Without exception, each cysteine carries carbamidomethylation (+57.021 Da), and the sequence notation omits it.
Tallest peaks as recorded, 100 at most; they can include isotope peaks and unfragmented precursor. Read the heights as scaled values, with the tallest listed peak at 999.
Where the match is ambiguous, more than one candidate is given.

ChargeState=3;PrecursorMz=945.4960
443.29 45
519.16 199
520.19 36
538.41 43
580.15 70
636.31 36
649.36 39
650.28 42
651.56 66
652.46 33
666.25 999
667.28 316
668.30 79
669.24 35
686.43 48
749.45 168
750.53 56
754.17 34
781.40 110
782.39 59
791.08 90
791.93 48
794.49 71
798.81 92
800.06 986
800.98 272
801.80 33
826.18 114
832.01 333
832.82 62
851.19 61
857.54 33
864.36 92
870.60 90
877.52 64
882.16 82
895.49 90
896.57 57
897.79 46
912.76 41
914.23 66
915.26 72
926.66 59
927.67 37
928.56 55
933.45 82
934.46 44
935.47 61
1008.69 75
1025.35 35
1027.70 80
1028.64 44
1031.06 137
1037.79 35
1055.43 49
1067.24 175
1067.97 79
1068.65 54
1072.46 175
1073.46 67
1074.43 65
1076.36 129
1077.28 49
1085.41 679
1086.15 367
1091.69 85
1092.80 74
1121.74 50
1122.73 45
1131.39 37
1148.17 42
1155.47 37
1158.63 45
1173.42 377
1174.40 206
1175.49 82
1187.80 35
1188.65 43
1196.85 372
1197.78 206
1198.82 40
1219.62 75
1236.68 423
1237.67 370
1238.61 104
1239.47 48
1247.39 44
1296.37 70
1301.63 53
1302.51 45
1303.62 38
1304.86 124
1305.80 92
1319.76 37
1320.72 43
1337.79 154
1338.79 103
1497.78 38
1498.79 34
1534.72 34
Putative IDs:
1. LLDTPIKNLLDTPVKTQYDFPSCR, 0.99
Molecular formula: C127H204N32O39S | Precursor error: -0.8 ppm | Share of listed intensity explained: 60% | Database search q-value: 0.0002 | Protein's organism: Homo sapiens | Observed mass: 2833.466 Da
Fragment annotation: 519.16: y4, 666.25: y5, 1072.46: y8, 1173.42: y9, 1301.63: y10, 1497.78: y12, 749.45: y12(2+), 800.06: y13(2+), 857.54: y14(2+), 1091.69: y18(2+), 1148.17: y19(2+), 1196.85: y20(2+), 1304.86: y22(2+), 443.29: b4, 781.40: b7, 895.49: b8, 1008.69: b9, 1121.74: b10, 1236.68: b11, 1337.79: b12, 882.16: b16(2+), 1085.41: b19(2+), 1158.63: b20(2+), 1055.43: y8-NH3, 1155.47: y9-H2O, 791.08: y13-H2O(2+), 877.52: b8-H2O, 1219.62: b11-NH3, 1319.76: b12-H2O, 520.19: y4+i, 667.28: y5+i, 782.39: b7+i, 896.57: b8+i, 1073.46: y8+i, 1122.73: b10+i, 1174.40: y9+i, 1237.67: b11+i, 1302.51: y10+i, 1338.79: b12+i, 1498.79: y12+i

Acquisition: The digestion used trypsin. The spectra come from LTQ Orbitrap Elite, and fragmentation was by CID. The fragment scans are low resolution (about ±0.5 m/z).